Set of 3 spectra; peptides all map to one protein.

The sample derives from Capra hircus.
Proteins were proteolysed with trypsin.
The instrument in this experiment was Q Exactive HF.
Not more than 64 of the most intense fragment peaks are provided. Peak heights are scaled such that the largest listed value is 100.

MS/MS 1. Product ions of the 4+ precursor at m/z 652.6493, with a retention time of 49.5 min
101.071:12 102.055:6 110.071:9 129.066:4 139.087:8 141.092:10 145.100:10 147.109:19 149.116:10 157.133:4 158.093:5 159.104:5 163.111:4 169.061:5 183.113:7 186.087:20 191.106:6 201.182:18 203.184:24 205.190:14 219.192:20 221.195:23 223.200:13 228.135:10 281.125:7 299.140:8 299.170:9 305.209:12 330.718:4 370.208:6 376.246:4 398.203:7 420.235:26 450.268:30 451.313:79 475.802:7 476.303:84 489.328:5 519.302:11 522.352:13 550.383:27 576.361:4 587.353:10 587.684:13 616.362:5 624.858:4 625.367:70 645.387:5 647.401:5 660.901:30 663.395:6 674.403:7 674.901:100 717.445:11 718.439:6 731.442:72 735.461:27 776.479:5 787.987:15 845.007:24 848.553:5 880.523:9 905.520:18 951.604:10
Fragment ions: y1 +K(+304.21) = 451.313, y2 +V = 550.383, y4 +GQ = 735.461, y5 +L = 848.553, b1 +(+304.21)-D = 420.235, b2 +V = 519.302, b3 +K(+304.21) = 951.604, b3^2 = 476.303, b6^2 +PSN = 625.367, b7^2 +V = 674.901, b8^2 +L = 731.442, b9^2 +I = 787.987, b10^2 +N = 845.007, b11^2 +A = 880.523, y4-NH3 = 718.439, b6-H2O^2 = 616.362, int(NA-CO) = 158.093, int(NA) = 186.087, int(IN) = 228.135, int(INA) = 299.170, int(ALGQ) = 370.208, int(PSNV) = 398.203, Imm-Q = 101.071, intact tag = 305.209
What it could be:
1. (+304.21)-DVK(+304.21)PSNVLINALGQVK(+304.21) (99%)

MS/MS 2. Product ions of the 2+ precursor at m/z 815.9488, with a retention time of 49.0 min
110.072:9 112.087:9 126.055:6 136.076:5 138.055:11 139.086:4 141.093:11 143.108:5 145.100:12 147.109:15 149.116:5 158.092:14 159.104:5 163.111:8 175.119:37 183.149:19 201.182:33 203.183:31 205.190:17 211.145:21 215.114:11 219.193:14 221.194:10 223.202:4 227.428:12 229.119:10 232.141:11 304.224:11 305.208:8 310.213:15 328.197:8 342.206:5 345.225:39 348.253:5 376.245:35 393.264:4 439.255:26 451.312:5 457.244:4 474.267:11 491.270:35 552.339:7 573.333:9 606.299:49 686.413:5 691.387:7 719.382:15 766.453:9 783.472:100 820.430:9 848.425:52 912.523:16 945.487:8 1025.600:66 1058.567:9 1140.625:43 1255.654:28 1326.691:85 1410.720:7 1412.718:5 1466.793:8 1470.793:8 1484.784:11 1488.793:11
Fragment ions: y1 +R = 175.119, y2 +G = 232.141, y3 +L = 345.225, y4 +E = 474.267, y5 +V = 573.333, y6 +I = 686.413, y7 +P = 783.472, y8 +E = 912.523, y9 +L = 1025.600, y10 +D = 1140.625, y11 +D = 1255.654, b1 +(+304.21)-A = 376.245, b2 +D = 491.270, b3 +D = 606.299, b4 +L = 719.382, b5 +E = 848.425, b6 +P = 945.487, b7 +I = 1058.567, y1-NH3 = 158.092, y2-NH3 = 215.114, y3-NH3 = 328.197, y4-NH3 = 457.244, y7-NH3 = 766.453, a1 = 348.253, a5 = 820.430, int(PI-CO) = 183.149, int(PI) = 211.145, int(DL) = 229.119, int(PIV) = 310.213, int(EPIV) = 439.255, int(PIVEL) = 552.339, Imm-R-NH3 = 112.087
What it could be:
1. (+304.21)-ADDLEPIVELGR (99%)

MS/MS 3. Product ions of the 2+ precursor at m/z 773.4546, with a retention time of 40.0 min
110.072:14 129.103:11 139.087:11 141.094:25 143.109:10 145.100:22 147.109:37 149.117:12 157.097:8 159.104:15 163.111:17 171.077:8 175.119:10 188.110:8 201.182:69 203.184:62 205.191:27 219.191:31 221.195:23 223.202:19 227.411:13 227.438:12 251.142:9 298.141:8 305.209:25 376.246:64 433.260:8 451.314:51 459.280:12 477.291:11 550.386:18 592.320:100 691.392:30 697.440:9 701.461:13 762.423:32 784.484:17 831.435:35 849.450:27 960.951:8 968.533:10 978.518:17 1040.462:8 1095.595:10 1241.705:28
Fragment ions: y1 +K(+304.21) = 451.314, y2 +V = 550.386, y3 +F = 697.440, y4 +S = 784.484, b1 +(+304.21)-A = 376.246, b2 +T = 477.291, b3 +D = 592.320, b4 +V = 691.392, b5 +A = 762.423, b6 +S = 849.450, b8 +FV = 1095.595, b2-H2O = 459.280, b6-H2O = 831.435, b7-H2O = 978.518, intact tag = 305.209
What it could be:
1. (+304.21)-ATDVASFVK(+304.21) (99%)

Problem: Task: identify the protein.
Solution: mitogen-activated protein kinase kinase (MAP2K6, A0A8C2RI15).

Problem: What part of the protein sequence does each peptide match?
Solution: ADDLEPIVELGR (129-140), DVKPSNVLINALGQVK (258-273), ATDVASFVK (400-408).

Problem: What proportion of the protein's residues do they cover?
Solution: 37 of its 413 residues (9%).